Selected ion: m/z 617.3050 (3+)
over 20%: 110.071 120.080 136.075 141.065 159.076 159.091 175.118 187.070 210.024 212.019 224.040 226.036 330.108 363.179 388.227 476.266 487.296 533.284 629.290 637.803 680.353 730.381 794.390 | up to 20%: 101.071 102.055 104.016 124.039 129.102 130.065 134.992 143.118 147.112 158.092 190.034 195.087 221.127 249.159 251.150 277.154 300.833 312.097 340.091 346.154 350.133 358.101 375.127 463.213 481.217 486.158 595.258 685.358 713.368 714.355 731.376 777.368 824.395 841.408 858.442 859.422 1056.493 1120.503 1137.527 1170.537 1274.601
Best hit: GEYLIHGTNANFGIGMR
Confidence: very strong, 99%
Modified residues: none
Monoisotopic mass: 1848.8941 Da
Precursor mass error: -0.5 ppm
Explained intensity: 54%
Bonds covered: 11 of 16
Observed mass: 1848.893 Da
Order not fixed by the main ion series: G1-E2, G7-A10, G15-M16
Annotated peaks: 175.12: y(1), 363.18: y(3), 476.27: y(4), 533.28: y(5), 680.35: y(6), 794.39: y(7), 1137.53: y(11), 1274.60: y(12), 637.80: y(12)(2+), 187.07: b(2), 350.13: b(3), 463.21: b(4), 713.37: b(6), 1056.49: b(10), 1170.54: b(11), 158.09: y(1)-NH3, 346.15: y(3)-NH3, 777.37: y(7)-NH3, 1120.50: y(11)-NH3, 629.29: y(12)-NH3(2+), 159.08: a(2), 195.09: HG internal, 249.16: YL-CO internal, 251.15: IH internal, 277.15: YL internal, 102.06: imm E, 110.07: imm H, 120.08: imm F, 136.08: imm Y

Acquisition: Digestion enzyme: trypsin. Mass spectrometer: Q Exactive HF.